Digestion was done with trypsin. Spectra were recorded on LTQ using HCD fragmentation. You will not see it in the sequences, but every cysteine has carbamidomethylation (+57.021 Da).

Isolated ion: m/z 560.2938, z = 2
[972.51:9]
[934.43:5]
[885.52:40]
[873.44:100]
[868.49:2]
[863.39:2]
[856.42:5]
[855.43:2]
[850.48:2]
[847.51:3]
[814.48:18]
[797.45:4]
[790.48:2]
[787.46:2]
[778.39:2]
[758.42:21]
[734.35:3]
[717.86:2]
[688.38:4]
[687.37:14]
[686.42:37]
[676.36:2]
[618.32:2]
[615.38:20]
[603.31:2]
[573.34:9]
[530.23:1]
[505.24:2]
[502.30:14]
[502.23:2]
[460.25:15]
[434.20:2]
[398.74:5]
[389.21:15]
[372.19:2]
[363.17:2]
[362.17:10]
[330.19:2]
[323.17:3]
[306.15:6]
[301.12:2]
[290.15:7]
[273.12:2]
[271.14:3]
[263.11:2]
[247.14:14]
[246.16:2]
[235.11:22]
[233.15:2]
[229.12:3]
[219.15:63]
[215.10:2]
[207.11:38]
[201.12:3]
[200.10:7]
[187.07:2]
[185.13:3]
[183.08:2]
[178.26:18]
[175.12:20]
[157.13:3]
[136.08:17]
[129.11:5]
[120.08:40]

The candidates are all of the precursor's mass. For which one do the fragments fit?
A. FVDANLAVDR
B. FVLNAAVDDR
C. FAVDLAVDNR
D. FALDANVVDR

FVDANLAVDR, candidate A.

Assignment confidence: 0.99
Ion assignments: [(120.08, "immonium F"), (157.13, "int LA-CO"), (175.12, "y1"), (185.13, "int LA"), (187.07, "int DA"), (215.10, "int VD"), (219.15, "a2"), (247.14, "b2"), (273.12, "y2-NH3"), (290.15, "y2"), (301.12, "int DAN"), (362.17, "b3"), (372.19, "y3-NH3"), (389.21, "y3"), (460.25, "y4"), (530.23, "b5-NH3"), (573.34, "y5"), (758.42, "y7"), (855.43, "y8-H2O"), (856.42, "y8-NH3"), (873.44, "y8"), (972.51, "y9")]
Likely co-fragmented peptide: AYAQALIVDR (2+, m/z 560.31): b2 235.11, b3 306.15, b4 434.20, y4 502.30, b5 505.24, y5 615.38, b6 618.32, y6 686.42, y7 814.48, y8 885.52